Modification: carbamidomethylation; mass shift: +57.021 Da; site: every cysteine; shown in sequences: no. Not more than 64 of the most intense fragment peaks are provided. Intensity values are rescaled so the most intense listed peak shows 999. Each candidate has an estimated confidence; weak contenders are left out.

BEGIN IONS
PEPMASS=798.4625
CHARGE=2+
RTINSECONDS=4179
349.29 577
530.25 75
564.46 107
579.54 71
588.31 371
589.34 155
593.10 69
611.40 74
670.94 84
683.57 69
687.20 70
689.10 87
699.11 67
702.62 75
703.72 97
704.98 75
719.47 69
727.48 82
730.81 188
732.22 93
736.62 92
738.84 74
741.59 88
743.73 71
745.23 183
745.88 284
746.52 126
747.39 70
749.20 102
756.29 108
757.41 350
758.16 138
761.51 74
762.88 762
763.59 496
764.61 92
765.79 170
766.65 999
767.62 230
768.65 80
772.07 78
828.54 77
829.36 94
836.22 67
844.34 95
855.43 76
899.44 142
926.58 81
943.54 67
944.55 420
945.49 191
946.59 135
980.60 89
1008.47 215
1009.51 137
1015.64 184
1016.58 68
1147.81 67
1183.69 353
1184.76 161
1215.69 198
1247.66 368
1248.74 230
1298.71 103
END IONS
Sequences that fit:
- K(+8.01)PM(+15.99)SLASGLVPAAPPK(+8.01): 99%
Modifications: a heavy SILAC label on K1, oxidation on M3 and a heavy SILAC label on K16
Molecular formula: C59[13C]12H122N14[15N]4O20S
Matched intensity: 29%
Cleavages seen: 5 of 15
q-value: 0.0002
From protein: Microtubule-associated protein 4 (MAP4, P27816)
Protein's organism: Homo sapiens
Measured neutral mass: 1594.910 Da
Stretches of unproven order: K1-M3, S4-L5, S7-V10, P11-A13, P14-K16
Fragment matches: 349.29 -> y3, 588.31 -> y6, 589.34 -> y6 iso1, 926.58 -> y10-H2O, 944.55 -> y10, 945.49 -> y10 iso1, 1008.47 -> b10, 1009.51 -> b10 iso1, 1015.64 -> y11, 1016.58 -> y11 iso1, 1215.69 -> y13, 1247.66 -> b13, 1248.74 -> b13 iso1

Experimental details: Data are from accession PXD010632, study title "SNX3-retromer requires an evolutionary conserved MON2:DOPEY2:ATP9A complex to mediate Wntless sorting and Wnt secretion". The origin of the sample is Homo sapiens. Conditions of this sample: strain: RPE-1; material: cell lysate; extract: GFP nanotrap immunoprecipitation; silac channels: GFP (light), GFP-SNX3 (medium), GFP-SNX12 (heavy). The proteins had been digested by trypsin. Instrument used: LTQ Orbitrap Velos. Fragmentation used: CID. Fragment masses are of low resolution, good to about 0.5 m/z.